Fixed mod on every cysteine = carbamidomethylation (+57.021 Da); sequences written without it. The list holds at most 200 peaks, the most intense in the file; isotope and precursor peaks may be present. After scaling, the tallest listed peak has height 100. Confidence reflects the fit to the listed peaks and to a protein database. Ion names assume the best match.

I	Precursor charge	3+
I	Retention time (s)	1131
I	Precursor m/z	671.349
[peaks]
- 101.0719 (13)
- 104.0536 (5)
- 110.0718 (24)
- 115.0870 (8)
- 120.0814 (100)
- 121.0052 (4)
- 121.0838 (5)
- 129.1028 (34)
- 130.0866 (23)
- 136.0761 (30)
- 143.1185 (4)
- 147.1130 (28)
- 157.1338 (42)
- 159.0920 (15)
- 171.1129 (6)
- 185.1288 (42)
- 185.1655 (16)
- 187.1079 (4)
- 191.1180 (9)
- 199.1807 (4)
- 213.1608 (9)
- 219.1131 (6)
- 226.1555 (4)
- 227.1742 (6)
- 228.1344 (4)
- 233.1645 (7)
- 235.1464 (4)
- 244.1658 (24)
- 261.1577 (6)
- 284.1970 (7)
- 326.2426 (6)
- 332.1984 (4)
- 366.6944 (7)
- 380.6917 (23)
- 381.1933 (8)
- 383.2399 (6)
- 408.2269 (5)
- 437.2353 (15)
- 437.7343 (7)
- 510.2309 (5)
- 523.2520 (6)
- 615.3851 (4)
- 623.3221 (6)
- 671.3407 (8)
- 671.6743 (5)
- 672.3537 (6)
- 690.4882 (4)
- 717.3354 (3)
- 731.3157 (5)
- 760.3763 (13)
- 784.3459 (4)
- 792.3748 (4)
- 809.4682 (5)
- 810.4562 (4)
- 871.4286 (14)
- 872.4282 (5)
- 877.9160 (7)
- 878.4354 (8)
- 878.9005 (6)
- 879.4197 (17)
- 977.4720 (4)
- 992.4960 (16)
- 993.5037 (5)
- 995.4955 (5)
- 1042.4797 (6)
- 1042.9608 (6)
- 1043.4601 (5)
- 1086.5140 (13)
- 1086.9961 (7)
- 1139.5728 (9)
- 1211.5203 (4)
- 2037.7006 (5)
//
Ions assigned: [(147.1130, "y1 +K"), (261.1577, "y2 +N"), (408.2269, "y3 +F"), (523.2520, "y4 +D"), (879.4197, "y7 +ENI"), (992.4960, "y8 +I"), (1139.5728, "y9 +F"), (510.2309, "b4"), (623.3221, "b5 +L"), (760.3763, "b6 +H"), (380.6917, "b6^2+"), (437.2353, "b7^2+ +L"), (129.1028, "y1-H2O"), (130.0866, "y1-NH3"), (366.6944, "y6-H2O^2+"), (228.1344, "internal NI"), (110.0718, "imm H"), (120.0814, "imm F"), (121.0838, "imm F iso1"), (381.1933, "b6^2+ iso1"), (437.7343, "b7^2+ iso1"), (993.5037, "y8 iso1")]
Assignment: [Carbamyl]-TIHDLHLFIENIDFNK
Match confidence: near certain, 99%
Other candidates: none in contention
Modifications: carbamylation on the N-terminus
Cleavages seen: 10 of 15
Protein match: Apolipoprotein B-100 (APOB, P04114)
Observed mass: 2011.025 Da
Order taken from the database: T1-D4, E10-I12

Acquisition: The sample is from Homo sapiens. Protein digestion was performed with trypsin. Dissociation method: HCD.